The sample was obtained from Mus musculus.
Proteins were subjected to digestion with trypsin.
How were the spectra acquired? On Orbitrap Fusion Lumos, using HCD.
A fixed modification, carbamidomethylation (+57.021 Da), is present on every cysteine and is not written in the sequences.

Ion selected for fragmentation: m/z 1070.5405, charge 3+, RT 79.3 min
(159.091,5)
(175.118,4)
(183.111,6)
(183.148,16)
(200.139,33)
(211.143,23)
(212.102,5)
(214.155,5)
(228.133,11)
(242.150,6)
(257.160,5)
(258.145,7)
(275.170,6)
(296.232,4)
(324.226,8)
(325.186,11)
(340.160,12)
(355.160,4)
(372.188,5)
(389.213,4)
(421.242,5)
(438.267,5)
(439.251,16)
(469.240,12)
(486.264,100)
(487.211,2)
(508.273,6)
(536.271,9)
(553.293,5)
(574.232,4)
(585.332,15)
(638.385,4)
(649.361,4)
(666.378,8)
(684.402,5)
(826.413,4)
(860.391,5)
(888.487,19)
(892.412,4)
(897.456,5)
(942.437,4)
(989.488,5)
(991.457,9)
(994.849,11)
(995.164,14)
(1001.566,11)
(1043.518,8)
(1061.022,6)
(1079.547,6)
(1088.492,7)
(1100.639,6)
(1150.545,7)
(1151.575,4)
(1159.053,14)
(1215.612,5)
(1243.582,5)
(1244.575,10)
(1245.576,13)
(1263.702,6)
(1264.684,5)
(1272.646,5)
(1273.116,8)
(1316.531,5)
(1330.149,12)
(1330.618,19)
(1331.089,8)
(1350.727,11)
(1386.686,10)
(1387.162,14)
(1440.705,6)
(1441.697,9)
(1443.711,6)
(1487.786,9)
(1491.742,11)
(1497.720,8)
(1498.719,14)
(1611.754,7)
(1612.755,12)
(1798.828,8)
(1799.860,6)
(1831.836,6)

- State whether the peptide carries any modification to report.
  None to report.

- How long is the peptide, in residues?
  Length: 28 residues.

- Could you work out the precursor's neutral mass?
  A neutral mass of 3208.600 Da follows from (m/z − 1.00728) × 3.

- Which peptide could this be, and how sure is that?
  {"NLPLIDNICAYANSYHSYVIGFVVPNQK": "99%"}

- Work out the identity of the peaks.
  275.170	y2
389.213	y3
486.264	y4
585.332	y5
684.402	y6
888.487	y8
1001.566	y9
1100.639	y10
1263.702	y11
1350.727	y12
1487.786	y13
1043.518	y18++
1159.053	y20++
1386.686	y24++
1491.742	y26++
228.133	b2
325.186	b3
438.267	b4
666.378	b6
257.160	y2-H2O
258.145	y2-NH3
372.188	y3-NH3
469.240	y4-NH3
1150.545	y20-NH3++
421.242	b4-NH3
649.361	b6-NH3
200.139	a2
638.385	a6
183.148	internal LP-CO
211.143	internal LP
212.102	internal PN
324.226	internal LPL
340.160	internal PNQ
439.251	internal PLID
553.293	internal PLIDN

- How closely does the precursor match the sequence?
  That is an error of -0.6 ppm, since the calculated m/z is 1070.5411.

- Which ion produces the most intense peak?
  The annotation at m/z 486.264 is y4, which stands for the last 4 residues (PNQK), charge 1+.

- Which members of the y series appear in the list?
  y2, y3, y4, y5, y6, y8, y9, y10, y11, y12, y13, y18, y20, y24 and y26.

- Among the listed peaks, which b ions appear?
  b2, b3, b4 and b6.